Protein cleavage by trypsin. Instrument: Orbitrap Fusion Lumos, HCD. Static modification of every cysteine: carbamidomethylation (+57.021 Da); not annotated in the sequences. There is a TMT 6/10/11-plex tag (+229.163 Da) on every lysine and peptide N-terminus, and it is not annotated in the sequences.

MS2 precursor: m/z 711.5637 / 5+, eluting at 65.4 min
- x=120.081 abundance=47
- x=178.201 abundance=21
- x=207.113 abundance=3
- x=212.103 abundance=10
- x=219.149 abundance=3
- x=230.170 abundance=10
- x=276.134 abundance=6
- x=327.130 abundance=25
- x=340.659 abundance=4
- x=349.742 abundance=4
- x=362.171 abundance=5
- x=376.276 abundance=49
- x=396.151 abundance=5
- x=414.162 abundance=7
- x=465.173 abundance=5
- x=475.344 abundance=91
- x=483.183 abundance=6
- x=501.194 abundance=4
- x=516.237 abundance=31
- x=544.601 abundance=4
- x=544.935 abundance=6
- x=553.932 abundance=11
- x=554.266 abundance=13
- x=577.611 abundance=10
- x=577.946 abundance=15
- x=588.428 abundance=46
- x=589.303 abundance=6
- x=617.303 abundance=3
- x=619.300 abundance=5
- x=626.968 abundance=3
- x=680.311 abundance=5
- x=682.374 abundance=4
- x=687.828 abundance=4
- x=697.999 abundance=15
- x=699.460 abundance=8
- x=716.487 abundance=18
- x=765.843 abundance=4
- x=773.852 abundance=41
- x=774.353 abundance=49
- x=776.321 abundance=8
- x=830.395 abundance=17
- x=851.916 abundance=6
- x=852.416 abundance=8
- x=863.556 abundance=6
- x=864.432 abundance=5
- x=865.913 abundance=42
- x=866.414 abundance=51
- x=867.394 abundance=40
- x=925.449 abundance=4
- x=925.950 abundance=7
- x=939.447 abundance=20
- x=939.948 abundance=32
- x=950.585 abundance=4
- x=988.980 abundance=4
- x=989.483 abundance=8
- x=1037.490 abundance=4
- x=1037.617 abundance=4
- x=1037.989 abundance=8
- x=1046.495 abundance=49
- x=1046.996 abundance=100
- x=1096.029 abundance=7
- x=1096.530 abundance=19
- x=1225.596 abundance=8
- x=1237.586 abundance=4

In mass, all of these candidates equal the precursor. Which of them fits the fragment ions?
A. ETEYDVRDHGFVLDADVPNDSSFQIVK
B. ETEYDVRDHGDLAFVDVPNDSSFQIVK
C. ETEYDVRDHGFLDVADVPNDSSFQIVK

B (ETEYDVRDHGDLAFVDVPNDSSFQIVK).

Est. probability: 99%
Peaks accounted for: 120.081 [F immonium], 212.103 [PN internal], 230.170 [tag ion], 276.134 [FQ internal], 327.130 [PND internal], 362.171 [FVD internal], 376.276 [y1], 414.162 [PNDS internal], 475.344 [y2], 501.194 [PNDSS internal], 516.237 [b11 3+], 553.932 [b12 3+], 554.266 [b12 3+ M+1], 577.611 [b13 3+], 577.946 [b13 3+ M+1], 588.428 [y3], 589.303 [b3], 619.300 [b8 2+], 682.374 [y10 2+], 687.828 [b9 2+], 697.999 [b16 3+], 699.460 [y4-NH3], 716.487 [y4], 773.852 [b11 2+], 774.353 [b11 2+ M+1], 830.395 [b12 2+], 863.556 [y5], 865.913 [b13 2+], 866.414 [b13 2+ M+1], 867.394 [b5], 939.447 [b14 2+], 939.948 [b14 2+ M+1], 950.585 [y6], 988.980 [b15 2+], 989.483 [b15 2+ M+1], 1037.490 [b16-H2O 2+], 1037.617 [y7], 1037.989 [b16-NH3 2+], 1046.495 [b16 2+], 1046.996 [b16 2+ M+1], 1096.029 [b17 2+], 1237.586 [b8]